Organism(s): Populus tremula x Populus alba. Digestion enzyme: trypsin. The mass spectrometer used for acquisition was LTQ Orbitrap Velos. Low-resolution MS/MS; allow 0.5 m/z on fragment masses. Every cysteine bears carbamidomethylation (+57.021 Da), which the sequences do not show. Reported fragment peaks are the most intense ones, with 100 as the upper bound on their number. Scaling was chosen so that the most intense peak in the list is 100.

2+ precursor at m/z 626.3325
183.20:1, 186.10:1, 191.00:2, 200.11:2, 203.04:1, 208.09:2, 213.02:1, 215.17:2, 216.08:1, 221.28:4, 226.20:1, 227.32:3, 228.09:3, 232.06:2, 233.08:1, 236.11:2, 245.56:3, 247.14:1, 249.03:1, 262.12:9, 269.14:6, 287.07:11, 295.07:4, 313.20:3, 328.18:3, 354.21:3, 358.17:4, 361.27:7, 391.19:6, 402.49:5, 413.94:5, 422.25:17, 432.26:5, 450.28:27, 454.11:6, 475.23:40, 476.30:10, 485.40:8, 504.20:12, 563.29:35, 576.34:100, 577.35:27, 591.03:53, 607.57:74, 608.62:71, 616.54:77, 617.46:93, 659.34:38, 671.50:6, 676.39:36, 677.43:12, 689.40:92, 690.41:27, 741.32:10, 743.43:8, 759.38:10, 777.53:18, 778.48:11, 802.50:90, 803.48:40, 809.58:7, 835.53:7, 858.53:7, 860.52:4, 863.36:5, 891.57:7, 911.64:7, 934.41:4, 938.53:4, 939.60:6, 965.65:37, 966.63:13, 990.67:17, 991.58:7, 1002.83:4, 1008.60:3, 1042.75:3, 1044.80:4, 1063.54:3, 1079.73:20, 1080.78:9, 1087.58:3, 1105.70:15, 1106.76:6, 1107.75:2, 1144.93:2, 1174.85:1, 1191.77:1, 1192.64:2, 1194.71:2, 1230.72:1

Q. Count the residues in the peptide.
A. The peptide is 11 residues long.

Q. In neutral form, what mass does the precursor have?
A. That works out to 1250.650 Da: (m/z − 1.00728) × 2.

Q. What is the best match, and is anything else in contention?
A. ATNYLLTNVDK, confident, 99%

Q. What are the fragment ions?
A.
* 262.12 = y2
* 269.14 = b3-H2O
* 287.07 = b3
* 361.27 = y3
* 422.25 = a4
* 432.26 = b4-H2O
* 450.28 = b4
* 475.23 = y4
* 476.30 = y4 M+1
* 563.29 = b5
* 576.34 = y5
* 577.35 = y5 M+1
* 591.03 = y10++
* 617.46 = prec-H2O++
* 671.50 = y6-H2O
* 676.39 = b6
* 677.43 = b6 M+1
* 689.40 = y6
* 690.41 = y6 M+1
* 759.38 = b7-H2O
* 777.53 = b7
* 778.48 = b7 M+1
* 802.50 = y7
* 803.48 = y7 M+1
* 891.57 = b8
* 965.65 = y8
* 966.63 = y8 M+1
* 990.67 = b9
* 991.58 = b9 M+1
* 1079.73 = y9
* 1080.78 = y9 M+1
* 1087.58 = b10-H2O
* 1105.70 = b10
* 1106.76 = b10 M+1